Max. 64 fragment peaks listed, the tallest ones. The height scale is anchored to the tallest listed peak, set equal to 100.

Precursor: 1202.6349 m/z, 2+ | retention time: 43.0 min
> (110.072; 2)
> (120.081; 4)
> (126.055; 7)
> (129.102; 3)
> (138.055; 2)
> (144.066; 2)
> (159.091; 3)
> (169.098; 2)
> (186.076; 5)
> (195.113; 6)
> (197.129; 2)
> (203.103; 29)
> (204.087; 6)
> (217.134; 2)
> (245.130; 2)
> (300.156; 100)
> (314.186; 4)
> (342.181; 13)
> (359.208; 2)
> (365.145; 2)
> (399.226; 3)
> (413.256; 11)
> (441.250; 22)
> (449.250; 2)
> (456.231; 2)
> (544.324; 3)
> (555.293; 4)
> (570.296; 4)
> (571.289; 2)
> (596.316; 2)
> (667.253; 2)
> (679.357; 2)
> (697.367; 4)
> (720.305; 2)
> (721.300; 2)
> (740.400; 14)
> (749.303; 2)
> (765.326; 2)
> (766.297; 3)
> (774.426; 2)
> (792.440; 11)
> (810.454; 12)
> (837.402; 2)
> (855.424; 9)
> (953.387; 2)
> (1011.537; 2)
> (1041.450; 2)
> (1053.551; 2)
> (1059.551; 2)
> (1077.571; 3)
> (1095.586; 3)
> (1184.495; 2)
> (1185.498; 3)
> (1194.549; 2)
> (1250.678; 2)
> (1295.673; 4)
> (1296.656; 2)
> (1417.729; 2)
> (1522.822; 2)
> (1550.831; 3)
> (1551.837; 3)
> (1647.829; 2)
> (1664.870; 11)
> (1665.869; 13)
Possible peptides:
* FTPLHTIPSTPTSGINPPFVPPS, probable
Modified residues: none
Elemental formula: C113H170N26O32
Monoisotopic mass: 2403.2474 Da
Bond coverage: 9 of 22
Source protein: Alpha-endosulfine (LOC103520391, A0A1S3DKE3)
Residues: 129-151
Protein's organism: Diaphorina citri
Fragment assignments:
m/z 203.103: y2
m/z 300.156: y3
m/z 399.226: y4
m/z 740.400: y7
m/z 596.316: b5
m/z 697.367: b6
m/z 810.454: b7
m/z 1095.586: b10
m/z 1550.831: b15
m/z 1664.870: b16
m/z 441.250: b4-H2O
m/z 679.357: b6-H2O
m/z 792.440: b7-H2O
m/z 1077.571: b10-H2O
m/z 1647.829: b16-NH3
m/z 1522.822: a15
m/z 195.113: internal PP
m/z 197.129: internal VP
m/z 217.134: internal PF-CO
m/z 245.130: internal PF
m/z 342.181: internal PPF
m/z 449.250: internal TPLH
m/z 110.072: imm. H
m/z 120.081: imm. F
m/z 1551.837: b15 M+1
m/z 1665.869: b16 M+1

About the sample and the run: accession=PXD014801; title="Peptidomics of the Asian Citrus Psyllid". The biological source of the sample is Diaphorina citri. No protease step here; the peptides were measured undigested. For these measurements the instrument was Orbitrap Fusion Lumos.